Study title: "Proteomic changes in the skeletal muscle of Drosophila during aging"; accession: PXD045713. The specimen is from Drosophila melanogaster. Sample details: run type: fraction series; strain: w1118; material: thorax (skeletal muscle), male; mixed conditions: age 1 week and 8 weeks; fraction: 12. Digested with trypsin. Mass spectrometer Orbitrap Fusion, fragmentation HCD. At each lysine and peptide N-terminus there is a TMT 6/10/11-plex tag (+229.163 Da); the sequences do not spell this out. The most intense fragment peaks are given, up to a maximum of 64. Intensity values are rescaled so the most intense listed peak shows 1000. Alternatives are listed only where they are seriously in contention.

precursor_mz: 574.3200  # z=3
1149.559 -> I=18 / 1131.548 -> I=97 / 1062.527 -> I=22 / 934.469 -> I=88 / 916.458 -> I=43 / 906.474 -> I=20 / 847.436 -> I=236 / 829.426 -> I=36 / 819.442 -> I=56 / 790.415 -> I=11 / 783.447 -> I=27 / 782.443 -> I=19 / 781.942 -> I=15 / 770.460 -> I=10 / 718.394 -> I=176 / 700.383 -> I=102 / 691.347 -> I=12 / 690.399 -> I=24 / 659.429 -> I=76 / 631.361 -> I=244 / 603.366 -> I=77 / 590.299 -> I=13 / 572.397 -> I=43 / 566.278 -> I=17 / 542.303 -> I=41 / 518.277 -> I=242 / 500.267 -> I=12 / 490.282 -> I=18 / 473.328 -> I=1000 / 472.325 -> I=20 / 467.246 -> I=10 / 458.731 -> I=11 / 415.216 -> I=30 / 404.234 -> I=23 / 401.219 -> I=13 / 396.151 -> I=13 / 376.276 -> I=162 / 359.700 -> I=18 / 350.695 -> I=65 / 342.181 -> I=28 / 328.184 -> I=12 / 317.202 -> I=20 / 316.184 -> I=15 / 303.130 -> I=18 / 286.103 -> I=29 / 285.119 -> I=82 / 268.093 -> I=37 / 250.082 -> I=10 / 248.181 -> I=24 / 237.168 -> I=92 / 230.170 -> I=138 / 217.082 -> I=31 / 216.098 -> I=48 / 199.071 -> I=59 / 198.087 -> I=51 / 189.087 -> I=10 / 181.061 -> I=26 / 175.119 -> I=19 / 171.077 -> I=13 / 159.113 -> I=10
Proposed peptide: SSNLSESQSVPK (high, 99%)
Matched intensity: 86%
Bond coverage: 11 of 11
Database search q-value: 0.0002
Source protein: SAXO downstream of blistered (Sdb, A1Z9M5)
Residues the ladder does not order: none
Ions assigned: 189.087 (SE-CO internal), 198.087 (SQ-H2O internal), 199.071 (SE-H2O internal), 216.098 (SQ internal), 217.082 (SE internal), 230.170 (cleaved tag), 237.168 (y(2) 2+), 285.119 (SQS-H2O internal), 303.130 (SQS internal), 317.202 (b(1)), 376.276 (y(1)), 404.234 (b(2)), 473.328 (y(2)), 490.282 (a(3)), 500.267 (b(3)-H2O), 518.277 (b(3)), 572.397 (y(3)), 603.366 (a(4)), 631.361 (b(4)), 659.429 (y(4)), 690.399 (a(5)), 700.383 (b(5)-H2O), 718.394 (b(5)), 770.460 (y(5)-NH3), 819.442 (a(6)), 829.426 (b(6)-H2O), 847.436 (b(6)), 906.474 (a(7)), 916.458 (b(7)-H2O), 934.469 (b(7)), 1062.527 (b(8)), 1131.548 (b(9)-H2O), 1149.559 (b(9))